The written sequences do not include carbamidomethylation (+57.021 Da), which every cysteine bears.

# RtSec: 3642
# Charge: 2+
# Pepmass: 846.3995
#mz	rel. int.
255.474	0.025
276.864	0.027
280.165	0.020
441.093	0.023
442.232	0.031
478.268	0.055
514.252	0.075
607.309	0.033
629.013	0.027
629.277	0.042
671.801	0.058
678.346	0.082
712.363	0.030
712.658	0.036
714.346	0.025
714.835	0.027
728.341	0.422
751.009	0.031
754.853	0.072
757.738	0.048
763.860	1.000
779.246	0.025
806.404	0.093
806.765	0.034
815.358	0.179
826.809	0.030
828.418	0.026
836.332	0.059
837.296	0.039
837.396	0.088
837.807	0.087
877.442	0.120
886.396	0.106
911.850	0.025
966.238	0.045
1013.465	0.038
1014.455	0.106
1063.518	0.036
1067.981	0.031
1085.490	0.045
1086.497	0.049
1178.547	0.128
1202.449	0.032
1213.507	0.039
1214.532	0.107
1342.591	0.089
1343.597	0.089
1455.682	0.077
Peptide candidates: {"EDGLVDWAQAEQLAF": 0.99}
Chemical formula: C76H110N18O26; Precursor error: +0.3 ppm; Explained intensity: 41%; Bond coverage: 9 of 14; Cleavage: one end was not made by the enzyme; Order not fixed by the main ion series: E1-V5, A14-F15
Peak labels: internal AEQL (442.232), y4 (478.268), b5 (514.252), y5 (607.309), b6 (629.277), y6 (678.346), y7 (806.404), b7 (815.358), precursor-H2O++ (837.396), y8 (877.442), b8 (886.396), b9 (1014.455), y9 (1063.518), b10 (1085.490), b10 iso1 (1086.497), y10 (1178.547), b11 (1214.532), b12 (1342.591), b12 iso1 (1343.597), b13 (1455.682)

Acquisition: Sample species: Staphylococcus aureus. Sample conditions: strain: USA300 JE2; material: cells; medium: tryptic soy agar with 100 mM MgCl2; time: 24 h growth; extract: streptavidin enrichment of probe-labelled proteins. Digestion of the proteins employed trypsin. The instrument in this experiment was LTQ Orbitrap; ions were fragmented by CID.